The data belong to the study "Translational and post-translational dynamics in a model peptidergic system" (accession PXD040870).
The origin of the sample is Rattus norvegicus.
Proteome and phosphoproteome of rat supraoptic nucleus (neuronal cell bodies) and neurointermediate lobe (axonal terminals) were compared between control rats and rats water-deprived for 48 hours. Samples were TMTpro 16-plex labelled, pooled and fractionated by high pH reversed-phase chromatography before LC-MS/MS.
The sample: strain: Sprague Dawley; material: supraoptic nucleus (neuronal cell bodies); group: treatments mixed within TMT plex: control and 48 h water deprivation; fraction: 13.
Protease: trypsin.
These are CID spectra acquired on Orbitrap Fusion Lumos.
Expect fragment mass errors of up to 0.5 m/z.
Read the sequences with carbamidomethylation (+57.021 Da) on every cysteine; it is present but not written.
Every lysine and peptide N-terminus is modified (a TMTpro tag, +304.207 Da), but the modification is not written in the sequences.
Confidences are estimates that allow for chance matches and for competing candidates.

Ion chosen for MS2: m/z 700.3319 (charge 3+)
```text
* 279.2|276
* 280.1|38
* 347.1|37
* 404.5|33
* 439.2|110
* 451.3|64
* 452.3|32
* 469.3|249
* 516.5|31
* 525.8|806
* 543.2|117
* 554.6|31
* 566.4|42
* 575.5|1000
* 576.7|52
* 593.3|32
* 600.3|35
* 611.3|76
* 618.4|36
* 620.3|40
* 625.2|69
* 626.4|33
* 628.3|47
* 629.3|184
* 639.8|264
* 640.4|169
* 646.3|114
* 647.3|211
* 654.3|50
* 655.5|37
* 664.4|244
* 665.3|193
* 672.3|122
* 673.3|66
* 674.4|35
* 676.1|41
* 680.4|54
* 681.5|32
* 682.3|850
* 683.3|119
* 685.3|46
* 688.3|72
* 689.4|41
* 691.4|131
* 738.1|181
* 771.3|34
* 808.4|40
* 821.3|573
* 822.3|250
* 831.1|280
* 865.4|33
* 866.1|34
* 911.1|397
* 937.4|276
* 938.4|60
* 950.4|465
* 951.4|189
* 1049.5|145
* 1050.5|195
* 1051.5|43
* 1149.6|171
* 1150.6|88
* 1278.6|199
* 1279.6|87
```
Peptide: MDEQELVEPVWCPY - 99%
Precursor mass error: +1.3 ppm
Matched intensity: 65%
Termini: one end was not made by the enzyme
Annotation:
y2 279.2
y3 439.2
b5(2+) 469.3
b6(2+) 525.8
b7-H2O(2+) 566.4
b7(2+) 575.5
y4 625.2
y4 iso1 626.4
b8(2+) 639.8
b3 680.4
b9(2+) 688.3
b10(2+) 738.1
b4 808.4
y6 821.3
y6 iso1 822.3
b11(2+) 831.1
b12(2+) 911.1
b5 937.4
b5 iso1 938.4
y7 950.4
y7 iso1 951.4
y8 1049.5
b6 1050.5
b6 iso1 1051.5
b7 1149.6
b7 iso1 1150.6
b8 1278.6
b8 iso1 1279.6